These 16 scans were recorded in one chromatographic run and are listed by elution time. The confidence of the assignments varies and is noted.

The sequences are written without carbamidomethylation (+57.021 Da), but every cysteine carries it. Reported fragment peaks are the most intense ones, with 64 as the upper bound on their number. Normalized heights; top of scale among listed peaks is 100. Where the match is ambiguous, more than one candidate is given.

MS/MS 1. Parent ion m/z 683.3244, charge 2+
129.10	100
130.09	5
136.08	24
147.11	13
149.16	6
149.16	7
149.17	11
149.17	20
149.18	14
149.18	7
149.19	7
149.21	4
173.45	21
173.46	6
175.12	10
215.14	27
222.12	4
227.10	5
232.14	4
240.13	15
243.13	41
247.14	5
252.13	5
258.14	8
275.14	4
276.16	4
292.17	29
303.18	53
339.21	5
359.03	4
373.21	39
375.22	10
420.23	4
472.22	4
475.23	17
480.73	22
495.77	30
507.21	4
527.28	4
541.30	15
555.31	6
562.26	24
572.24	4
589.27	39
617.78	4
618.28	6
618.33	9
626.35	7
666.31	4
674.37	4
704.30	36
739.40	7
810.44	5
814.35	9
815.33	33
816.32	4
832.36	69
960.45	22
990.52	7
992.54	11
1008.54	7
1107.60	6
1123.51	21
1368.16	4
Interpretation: LEYKQN[Deamidated]NGDAGR
Chance of being right: 95%
Peak annotations:
ion	m/z
y1	175.12
y2	232.14
y3	303.18
y5	475.23
y6	589.27
y7	704.30
y8	832.36
y9	960.45
y9^2	480.73
y10	1123.51
y10^2	562.26
b2	243.13
y6-NH3	572.24
y8-H2O	814.35
y8-NH3	815.33
y9-NH3^2	472.22
y11-H2O^2	617.78
a2	215.14
int. YK	292.17
int. YKQ	420.23
immonium Y	136.08
y11-H2O^2+i	618.28

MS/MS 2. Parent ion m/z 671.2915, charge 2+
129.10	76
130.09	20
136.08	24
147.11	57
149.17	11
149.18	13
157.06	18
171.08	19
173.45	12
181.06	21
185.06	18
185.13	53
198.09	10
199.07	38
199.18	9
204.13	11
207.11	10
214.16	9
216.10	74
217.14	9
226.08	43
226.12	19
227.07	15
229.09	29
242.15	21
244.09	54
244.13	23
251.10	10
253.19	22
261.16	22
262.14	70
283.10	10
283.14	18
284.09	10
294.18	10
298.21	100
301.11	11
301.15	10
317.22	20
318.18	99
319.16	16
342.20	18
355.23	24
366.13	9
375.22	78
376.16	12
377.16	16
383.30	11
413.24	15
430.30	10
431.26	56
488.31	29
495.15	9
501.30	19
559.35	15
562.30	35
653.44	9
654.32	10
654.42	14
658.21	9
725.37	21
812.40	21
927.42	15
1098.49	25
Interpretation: NEGNN[Deamidated]SYMIGNK
Chance of being right: 98%
Peak annotations:
ion	m/z
y1	147.11
y2	261.16
y3	318.18
y4	431.26
y5	562.30
y6	725.37
y7	812.40
y8	927.42
y10	1098.49
b2	244.09
b3	301.11
y1-H2O	129.10
y1-NH3	130.09
y2-NH3	244.13
y3-NH3	301.15
b2-H2O	226.08
b2-NH3	227.07
b3-H2O	283.10
b3-NH3	284.09
a2	216.10
int. N[Deamidated]SY	366.13
immonium Y	136.08

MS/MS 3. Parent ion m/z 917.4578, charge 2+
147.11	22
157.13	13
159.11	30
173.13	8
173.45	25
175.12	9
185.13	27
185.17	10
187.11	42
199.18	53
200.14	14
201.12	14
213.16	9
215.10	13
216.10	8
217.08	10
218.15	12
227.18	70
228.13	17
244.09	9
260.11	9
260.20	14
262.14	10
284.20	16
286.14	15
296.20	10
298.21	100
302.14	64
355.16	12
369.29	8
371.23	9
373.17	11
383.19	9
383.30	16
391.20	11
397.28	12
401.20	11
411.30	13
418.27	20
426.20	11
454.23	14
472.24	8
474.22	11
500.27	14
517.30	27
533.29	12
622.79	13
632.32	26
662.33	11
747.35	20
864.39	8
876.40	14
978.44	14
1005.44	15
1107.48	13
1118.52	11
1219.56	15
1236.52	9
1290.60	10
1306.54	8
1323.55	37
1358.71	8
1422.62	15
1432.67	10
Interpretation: IIALVSEENSDEDSIAK selected as M+1
Chance of being right: 99%
Peak annotations:
ion	m/z
y1	147.11
y2	218.15
y4	418.27
y5	533.29
y6	662.33
y8	864.39
y9	978.44
y10	1107.48
y11	1236.52
y12	1323.55
y13	1422.62
b2	227.18
b3	298.21
b4	411.30
y2-H2O	200.14
y2-NH3	201.12
y12-NH3	1306.54
a2	199.18
a4	383.30
int. ALV	284.20
int. ALVS	371.23
int. IALV	397.28

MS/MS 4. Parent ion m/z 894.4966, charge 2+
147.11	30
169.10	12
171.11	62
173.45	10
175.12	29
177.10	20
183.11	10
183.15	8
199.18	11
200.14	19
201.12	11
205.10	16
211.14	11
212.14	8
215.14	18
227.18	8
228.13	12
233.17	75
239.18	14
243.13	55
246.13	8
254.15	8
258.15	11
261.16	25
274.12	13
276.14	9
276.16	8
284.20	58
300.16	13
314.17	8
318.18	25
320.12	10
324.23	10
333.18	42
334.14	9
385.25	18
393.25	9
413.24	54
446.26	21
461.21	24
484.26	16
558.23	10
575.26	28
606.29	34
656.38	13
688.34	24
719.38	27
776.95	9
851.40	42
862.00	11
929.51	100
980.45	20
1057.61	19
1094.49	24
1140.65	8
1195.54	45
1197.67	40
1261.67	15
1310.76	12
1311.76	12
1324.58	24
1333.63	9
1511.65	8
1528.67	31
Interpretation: AVLEIGM[Oxidation]KPILCIGEK selected as M+1
Chance of being right: 99%
Peak annotations:
ion	m/z
y1	147.11
y2	276.16
y3	333.18
y4	446.26
y5	606.29
y6	719.38
y8	929.51
y9	1057.61
y11	1261.67
b2	171.11
b3	284.20
b4	413.24
y2-H2O	258.15
y10-CH4SO	1140.65
y11-CH4SO	1197.67
y12-CH4SO	1310.76
a4	385.25
prec-CH4SO^2	862.00
int. EIG	300.16
int. PIL	324.23
int. PILC	484.26
y12-CH4SO+i	1311.76

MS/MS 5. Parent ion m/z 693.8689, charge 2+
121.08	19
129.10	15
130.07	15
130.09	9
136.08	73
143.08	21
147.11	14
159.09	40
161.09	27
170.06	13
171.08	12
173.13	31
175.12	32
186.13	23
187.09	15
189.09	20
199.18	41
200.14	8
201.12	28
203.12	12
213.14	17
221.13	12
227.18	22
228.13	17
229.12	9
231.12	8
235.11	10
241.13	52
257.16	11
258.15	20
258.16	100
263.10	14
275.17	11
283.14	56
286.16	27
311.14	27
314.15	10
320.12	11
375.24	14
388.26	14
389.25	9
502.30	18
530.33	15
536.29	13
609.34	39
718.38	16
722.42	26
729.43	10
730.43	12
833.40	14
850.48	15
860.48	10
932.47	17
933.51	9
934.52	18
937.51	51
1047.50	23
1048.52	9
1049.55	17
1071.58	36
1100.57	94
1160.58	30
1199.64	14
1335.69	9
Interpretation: WVYSQLGYTLR selected as M+1
Chance of being right: 99%
Peak annotations:
ion	m/z
y1	175.12
y3	389.25
y5	609.34
y6	722.42
y7	850.48
y8	937.51
y9	1100.57
y10	1199.64
b2	286.16
a2	258.16
immonium Y	136.08
immonium W	159.09

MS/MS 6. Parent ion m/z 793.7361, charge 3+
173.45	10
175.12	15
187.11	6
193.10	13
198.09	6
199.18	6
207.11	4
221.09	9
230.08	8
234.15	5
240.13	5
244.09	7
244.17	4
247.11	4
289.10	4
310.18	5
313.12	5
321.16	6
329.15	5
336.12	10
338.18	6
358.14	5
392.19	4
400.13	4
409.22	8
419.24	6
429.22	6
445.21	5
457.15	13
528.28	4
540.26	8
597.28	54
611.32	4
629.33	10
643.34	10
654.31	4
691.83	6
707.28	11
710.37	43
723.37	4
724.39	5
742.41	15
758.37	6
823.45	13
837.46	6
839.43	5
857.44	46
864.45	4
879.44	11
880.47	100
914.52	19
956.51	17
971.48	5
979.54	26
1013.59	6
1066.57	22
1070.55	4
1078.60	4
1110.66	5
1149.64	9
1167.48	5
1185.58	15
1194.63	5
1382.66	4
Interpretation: VDNK[Methyl]GTIDVGGDQSVGILGMAYR
Chance of being right: 85%
Peak annotations:
ion	m/z
y1	175.12
y2	338.18
y3	409.22
y4	540.26
y5	597.28
y6	710.37
y7	823.45
y8	880.47
y9	979.54
y10	1066.57
y11	1194.63
b3	329.15
b5	528.28
b6	629.33
b7	742.41
b8	857.44
b8^2	429.22
b9	956.51
b11	1070.55
b12	1185.58
y2-NH3	321.16
y3-NH3	392.19
b6-H2O	611.32
b8-H2O	839.43
b14-H2O	1382.66
b14-H2O^2	691.83
a2	187.11
int. DN	230.08
int. DQ	244.09
int. GGDQ	358.14

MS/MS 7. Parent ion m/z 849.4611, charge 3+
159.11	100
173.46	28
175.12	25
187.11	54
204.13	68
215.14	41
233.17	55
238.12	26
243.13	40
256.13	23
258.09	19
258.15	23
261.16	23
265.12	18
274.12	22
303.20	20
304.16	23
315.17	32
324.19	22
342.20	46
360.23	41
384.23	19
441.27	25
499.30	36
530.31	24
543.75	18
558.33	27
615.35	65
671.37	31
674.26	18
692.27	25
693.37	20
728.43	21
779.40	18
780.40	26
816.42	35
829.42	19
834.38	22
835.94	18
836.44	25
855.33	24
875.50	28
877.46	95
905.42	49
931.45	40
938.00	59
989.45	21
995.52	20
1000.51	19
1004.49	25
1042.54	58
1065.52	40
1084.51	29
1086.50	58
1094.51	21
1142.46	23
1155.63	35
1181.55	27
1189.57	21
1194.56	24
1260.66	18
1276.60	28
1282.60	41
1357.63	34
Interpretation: SVAGLKDPNRPMGSFIFLGPTGVGK selected as M+1
Chance of being right: 99%
Peak annotations:
ion	m/z
y2	204.13
y3	303.20
y4	360.23
y6	558.33
y7	615.35
y8	728.43
y9	875.50
y18^2	938.00
y19^2	995.52
b2	187.11
b3	258.15
b4	315.17
b7	671.37
b15^2	779.40
b16^2	835.94
a2	159.11
int. GPT-H2O	238.12
int. GPT	256.13
b16^2+i	836.44

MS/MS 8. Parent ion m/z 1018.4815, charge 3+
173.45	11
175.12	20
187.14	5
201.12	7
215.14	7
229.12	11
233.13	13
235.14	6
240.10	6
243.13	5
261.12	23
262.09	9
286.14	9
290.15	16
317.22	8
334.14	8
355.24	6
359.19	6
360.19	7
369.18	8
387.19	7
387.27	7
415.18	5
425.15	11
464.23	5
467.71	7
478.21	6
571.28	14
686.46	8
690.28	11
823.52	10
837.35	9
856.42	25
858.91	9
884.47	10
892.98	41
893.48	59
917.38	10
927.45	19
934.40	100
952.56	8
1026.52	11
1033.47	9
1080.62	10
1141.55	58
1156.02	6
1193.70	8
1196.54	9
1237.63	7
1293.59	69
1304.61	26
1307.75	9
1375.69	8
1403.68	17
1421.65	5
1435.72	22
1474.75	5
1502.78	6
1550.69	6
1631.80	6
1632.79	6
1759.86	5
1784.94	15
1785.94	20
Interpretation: VIRDEAGDAVDYVVEQPYVPFGNNDDR selected as M+1
Chance of being right: 99%
Peak annotations:
ion	m/z
y1	175.12
y2	290.15
y6	690.28
y7	837.35
y8	934.40
y8^2	467.71
y9	1033.47
y10	1196.54
y11	1293.59
y12	1421.65
y13	1550.69
b8	856.42
b9	927.45
b9^2	464.23
b10	1026.52
b11	1141.55
b11^2	571.28
b12	1304.61
b13	1403.68
b15	1631.80
b16	1759.86
y8-NH3	917.38
a13	1375.69
int. VE-CO	201.12
int. VE	229.12
int. PY-CO	233.13
int. PY	261.12
int. DAV	286.14
int. PYV	360.19
b15+i	1632.79

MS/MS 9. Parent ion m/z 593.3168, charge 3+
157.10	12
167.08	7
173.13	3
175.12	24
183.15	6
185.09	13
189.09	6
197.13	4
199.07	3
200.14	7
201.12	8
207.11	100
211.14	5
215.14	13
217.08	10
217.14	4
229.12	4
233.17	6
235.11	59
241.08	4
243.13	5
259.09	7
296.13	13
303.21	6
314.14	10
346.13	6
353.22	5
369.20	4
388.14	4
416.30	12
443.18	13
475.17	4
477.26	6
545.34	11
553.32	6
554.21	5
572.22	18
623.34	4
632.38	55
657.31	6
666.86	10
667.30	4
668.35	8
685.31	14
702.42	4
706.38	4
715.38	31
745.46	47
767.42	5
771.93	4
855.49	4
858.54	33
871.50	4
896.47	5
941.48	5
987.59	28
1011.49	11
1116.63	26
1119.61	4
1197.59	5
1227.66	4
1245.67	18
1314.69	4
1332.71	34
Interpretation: AYLPSEEELLSEIKR selected as M+1
Chance of being right: 99%
Peak annotations:
ion	m/z
y1	175.12
y2	303.21
y3	416.30
y4	545.34
y5	632.38
y6	745.46
y7	858.54
y8	987.59
y9	1116.63
y10	1245.67
y10^2	623.34
y11	1332.71
y11^2	666.86
y12^2	715.38
y12^3	477.26
y13^2	771.93
b2	235.11
y3-NH3^2	200.14
y10-H2O	1227.66
y11-H2O	1314.69
y12-H2O^2	706.38
a2	207.11
int. PS-CO	157.10
int. PS-H2O	167.08
int. LS-CO	173.13
int. LP-CO	183.15
int. PS	185.09
int. SE-CO	189.09
int. SE-H2O	199.07
int. LS	201.12
int. LP	211.14
int. EL-CO	215.14
int. SE	217.08
int. EE-H2O	241.08
int. EL	243.13
int. EE	259.09
int. PSE-H2O	296.13
int. PSE	314.14
int. SEE	346.13
int. EEE	388.14
int. PSEE	443.18
int. SEEE	475.17
int. PSEEE	572.22
int. PSEEEL	685.31

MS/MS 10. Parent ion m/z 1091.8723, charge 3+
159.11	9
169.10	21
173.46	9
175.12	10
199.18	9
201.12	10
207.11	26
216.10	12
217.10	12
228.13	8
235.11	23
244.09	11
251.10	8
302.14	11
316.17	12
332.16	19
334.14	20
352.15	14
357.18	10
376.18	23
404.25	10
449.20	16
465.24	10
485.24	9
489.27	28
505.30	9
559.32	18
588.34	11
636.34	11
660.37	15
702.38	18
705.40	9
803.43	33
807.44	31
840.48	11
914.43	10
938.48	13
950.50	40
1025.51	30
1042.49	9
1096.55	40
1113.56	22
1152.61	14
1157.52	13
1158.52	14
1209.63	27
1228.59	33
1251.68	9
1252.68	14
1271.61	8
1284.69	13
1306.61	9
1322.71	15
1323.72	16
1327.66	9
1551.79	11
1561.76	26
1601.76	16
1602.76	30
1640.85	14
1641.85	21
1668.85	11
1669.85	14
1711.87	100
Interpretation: YGVNVSADKQEEFNKFSVDYFTNVLNDK selected as M+3
Chance of being right: 75%
Other possibilities: YGVN[Deamidated]VSADKQEEFNKFSVDYFTNVLNDK selected as M+2 (confidence 5%); YGVNVSADKQEEFN[Deamidated]KFSVDYFTNVLNDK selected as M+2 (confidence 5%)
Peak annotations for the first candidate:
ion	m/z
y3	376.18
y4	489.27
y5	588.34
y6	702.38
y7	803.43
y8	950.50
y9	1113.56
y10	1228.59
y11	1327.66
y13	1561.76
int. SVD	302.14
int. FSVD	449.20

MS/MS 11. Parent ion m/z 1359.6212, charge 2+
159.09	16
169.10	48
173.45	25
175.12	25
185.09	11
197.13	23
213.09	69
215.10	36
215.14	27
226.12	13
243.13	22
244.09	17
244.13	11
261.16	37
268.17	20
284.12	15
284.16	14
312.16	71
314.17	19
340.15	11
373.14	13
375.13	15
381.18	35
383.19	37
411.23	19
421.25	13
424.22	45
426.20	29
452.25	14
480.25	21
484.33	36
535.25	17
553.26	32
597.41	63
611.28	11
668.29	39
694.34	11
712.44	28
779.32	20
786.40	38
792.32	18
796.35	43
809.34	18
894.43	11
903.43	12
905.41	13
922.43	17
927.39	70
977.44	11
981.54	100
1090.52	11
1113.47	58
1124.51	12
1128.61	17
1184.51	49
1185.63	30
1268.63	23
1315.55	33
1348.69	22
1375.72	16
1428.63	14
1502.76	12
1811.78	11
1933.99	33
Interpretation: VDVPAPDVNTN[Ammonia-loss]GQIMAWMQDEYNK
Chance of being right: 45%
Other possibilities: VDVPAPDVN[Ammonia-loss]TNGQIMAWMQDEYNK (confidence 15%); VDVPAPDVNTNGQ[Ammonia-loss]IMAWMQDEYNK (confidence 10%)
Peak annotations for the first candidate:
ion	m/z
y2	261.16
y3	424.22
y4	553.26
y5	668.29
y6	796.35
y7	927.39
y8	1113.47
y9	1184.51
y10	1315.55
y11	1428.63
y15	1811.78
b2	215.10
b3	314.17
b4	411.23
b7	694.34
y2-NH3	244.13
y4-H2O	535.25
y6-NH3	779.32
int. VPA	268.17
int. APD	284.12
int. DVP	312.16
int. QDE	373.14
int. MQD	375.13
int. PAPD	381.18
int. DVPA	383.19
int. PDVN	426.20
int. PAPDV	480.25
immonium W	159.09

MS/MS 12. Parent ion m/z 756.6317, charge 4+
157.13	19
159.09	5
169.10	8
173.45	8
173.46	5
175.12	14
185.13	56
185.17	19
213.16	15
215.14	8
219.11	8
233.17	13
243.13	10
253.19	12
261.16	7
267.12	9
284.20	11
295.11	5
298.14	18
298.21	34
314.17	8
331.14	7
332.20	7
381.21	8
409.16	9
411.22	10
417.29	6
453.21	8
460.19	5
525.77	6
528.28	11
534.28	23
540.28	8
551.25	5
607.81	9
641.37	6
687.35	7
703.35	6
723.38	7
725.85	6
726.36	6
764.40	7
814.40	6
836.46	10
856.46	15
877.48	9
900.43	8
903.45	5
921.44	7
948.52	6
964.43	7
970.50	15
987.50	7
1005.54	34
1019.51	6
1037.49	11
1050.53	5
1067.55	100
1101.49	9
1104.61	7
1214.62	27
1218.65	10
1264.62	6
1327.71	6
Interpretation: LVALECGLEPAEIIWNIHNM[Oxidation]HIYDR selected as M+1
Chance of being right: 90%
Peak annotations:
ion	m/z
y1	175.12
y3	453.21
y5	703.35
y7	964.43
y8	1101.49
y8^2	551.25
y12^2	814.40
y16^2	1019.51
b2	213.16
b3	284.20
b8	856.46
y7-CH4SO	900.43
y8-CH4SO	1037.49
y16-CH4SO^2	987.50
b12-H2O	1264.62
a2	185.17
immonium W	159.09

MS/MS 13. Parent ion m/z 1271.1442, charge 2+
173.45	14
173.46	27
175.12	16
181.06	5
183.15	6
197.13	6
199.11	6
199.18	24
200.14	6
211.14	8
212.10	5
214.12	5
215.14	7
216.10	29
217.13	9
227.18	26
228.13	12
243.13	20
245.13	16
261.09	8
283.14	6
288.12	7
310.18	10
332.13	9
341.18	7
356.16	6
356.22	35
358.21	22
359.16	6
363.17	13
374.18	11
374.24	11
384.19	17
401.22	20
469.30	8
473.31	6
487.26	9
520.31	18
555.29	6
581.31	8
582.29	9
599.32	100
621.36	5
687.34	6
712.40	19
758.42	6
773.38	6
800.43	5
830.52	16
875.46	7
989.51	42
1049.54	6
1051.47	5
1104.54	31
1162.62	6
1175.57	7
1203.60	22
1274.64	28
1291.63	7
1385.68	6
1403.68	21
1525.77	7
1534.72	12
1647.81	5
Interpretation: VSEAAMAYDGPKDDFIPFLVNLK selected as M+1
Chance of being right: 60%
Peak annotations:
ion	m/z
y3	374.24
y4	473.31
y7	830.52
y20-NH3^2	1104.54

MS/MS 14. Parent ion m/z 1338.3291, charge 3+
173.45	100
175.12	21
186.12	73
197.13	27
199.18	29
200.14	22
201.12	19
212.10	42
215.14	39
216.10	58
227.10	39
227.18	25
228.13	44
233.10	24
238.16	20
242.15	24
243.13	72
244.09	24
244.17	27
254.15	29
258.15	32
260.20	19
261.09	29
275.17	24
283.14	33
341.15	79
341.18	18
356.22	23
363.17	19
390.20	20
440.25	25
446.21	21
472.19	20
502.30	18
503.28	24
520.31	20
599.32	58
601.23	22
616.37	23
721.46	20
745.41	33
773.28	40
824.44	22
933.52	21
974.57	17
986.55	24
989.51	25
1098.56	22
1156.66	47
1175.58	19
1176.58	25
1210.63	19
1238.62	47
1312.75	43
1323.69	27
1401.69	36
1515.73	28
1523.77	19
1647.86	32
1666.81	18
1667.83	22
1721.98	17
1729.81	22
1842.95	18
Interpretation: IEFPENMEGDIIINTTPVGMYPNIHDNLVNEEILK selected as M+1
Chance of being right: 45%
Other possibilities: IEFPEN[Deamidated]MEGDIIINTTPVGMYPNIHDNLVNEEILK (confidence 5%); IEFPENMEGDIIIN[Deamidated]TTPVGMYPNIHDNLVNEEILK (confidence 5%)
Peak annotations for the first candidate:
ion	m/z
y2	260.20
y6	745.41
y11	1323.69
y14	1647.86
y14^2	824.44
b2	243.13
b3	390.20
a2	215.14

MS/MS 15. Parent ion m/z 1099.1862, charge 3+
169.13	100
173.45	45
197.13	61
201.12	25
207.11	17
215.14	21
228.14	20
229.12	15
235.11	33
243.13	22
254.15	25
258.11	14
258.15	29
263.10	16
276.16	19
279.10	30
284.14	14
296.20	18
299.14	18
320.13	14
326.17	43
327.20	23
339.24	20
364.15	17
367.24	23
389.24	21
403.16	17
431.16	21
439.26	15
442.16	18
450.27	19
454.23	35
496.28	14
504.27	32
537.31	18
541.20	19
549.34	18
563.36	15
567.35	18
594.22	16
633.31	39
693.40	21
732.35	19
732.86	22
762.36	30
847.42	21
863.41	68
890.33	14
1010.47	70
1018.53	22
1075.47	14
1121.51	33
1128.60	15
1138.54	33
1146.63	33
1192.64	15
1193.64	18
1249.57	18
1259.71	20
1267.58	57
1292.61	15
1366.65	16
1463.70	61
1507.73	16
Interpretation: VTIGPVIEN[Deamidated]GFYYDFDPVEQFTEEDLEK selected as M+1
Chance of being right: 80%
Other possibilities: VTIGPVIENGFYYDFDPVEQFTEEDLEK selected as M+2 (confidence 10%)
Peak annotations for the first candidate:
ion	m/z
y2	276.16
y3	389.24
y4	504.27
y5	633.31
y6	762.36
y7	863.41
y8	1010.47
y9	1138.54
y10	1267.58
y11	1366.65
y12	1463.70
y12^2	732.35
b2	201.12
b6	567.35
b11	1128.60
y2-H2O	258.15
y9-NH3	1121.51
y10-H2O	1249.57
y17-NH3^2	1075.47
b3-H2O	296.20
b5-H2O	450.27
b6-H2O	549.34
int. PV-CO	169.13
int. PV	197.13
int. TI	215.14
int. VE	229.12
int. DF-CO	235.11
int. IE	243.13
int. GPV	254.15
int. EQ	258.11
int. DF	263.10
int. YD	279.10
int. N[Deamidated]GF	320.13
int. PVE	326.17
int. IGPV	367.24
int. PVIE	439.26
int. YYD	442.16
int. PVEQ	454.23
int. YDFD	541.20
y12^2+i	732.86

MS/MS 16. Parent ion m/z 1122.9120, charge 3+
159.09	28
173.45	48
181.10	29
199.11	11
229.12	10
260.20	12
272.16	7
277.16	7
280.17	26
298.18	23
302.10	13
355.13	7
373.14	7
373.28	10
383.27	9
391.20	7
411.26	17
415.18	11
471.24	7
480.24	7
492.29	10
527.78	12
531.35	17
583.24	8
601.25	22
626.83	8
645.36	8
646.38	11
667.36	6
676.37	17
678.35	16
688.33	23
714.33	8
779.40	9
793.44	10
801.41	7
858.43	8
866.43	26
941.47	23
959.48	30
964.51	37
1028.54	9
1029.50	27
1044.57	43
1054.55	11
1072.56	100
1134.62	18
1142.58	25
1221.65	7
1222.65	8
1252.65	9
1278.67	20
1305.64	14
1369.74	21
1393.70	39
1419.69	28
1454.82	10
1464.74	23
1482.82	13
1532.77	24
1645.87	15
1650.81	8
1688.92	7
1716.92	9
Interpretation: TVRDTDLGTIPTVIYAWAN[Deamidated]GSGIGNFDSALLK
Chance of being right: 90%
Peak annotations:
ion	m/z
y2	260.20
y3	373.28
y5	531.35
y6	646.38
y7	793.44
y9	964.51
y11	1134.62
y12	1221.65
y13	1278.67
y14	1393.70
y15	1464.74
y16	1650.81
b6	688.33
b7	801.41
b8	858.43
b9	959.48
b9^2	480.24
b10	1072.56
b13	1369.74
b14	1482.82
b15	1645.87
b16	1716.92
b9-H2O	941.47
b9-H2O^2	471.24
b10-H2O	1054.55
b10-H2O^2	527.78
b12-H2O	1252.65
b12-H2O^2	626.83
b13-H2O^2	676.37
a10	1044.57
a14	1454.82
a16	1688.92
int. PT-H2O	181.10
int. PT	199.11
int. DL	229.12
int. LGT	272.16
int. IY	277.16
int. PTV-H2O	280.17
int. PTV	298.18
int. IPTV	411.26
int. PTVIYA	645.36
immonium W	159.09
y12+i	1222.65

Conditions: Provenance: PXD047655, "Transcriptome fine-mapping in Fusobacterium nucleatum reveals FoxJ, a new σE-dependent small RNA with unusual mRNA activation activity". Sample organism: Fusobacterium nucleatum subsp. nucleatum ATCC 23726. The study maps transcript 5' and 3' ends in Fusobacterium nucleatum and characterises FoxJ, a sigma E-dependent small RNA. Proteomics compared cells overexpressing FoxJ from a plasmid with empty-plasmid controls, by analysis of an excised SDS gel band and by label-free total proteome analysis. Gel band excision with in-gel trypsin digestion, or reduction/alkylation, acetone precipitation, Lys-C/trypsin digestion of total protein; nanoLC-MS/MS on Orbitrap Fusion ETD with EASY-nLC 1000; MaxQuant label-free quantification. Experimental condition: strain: ATCC 23726; material: cells; genome: NZ_CP028109.1. Peptides were produced with trypsin as the protease. The mass spectrometer used was Orbitrap Fusion, with HCD as the fragmentation method.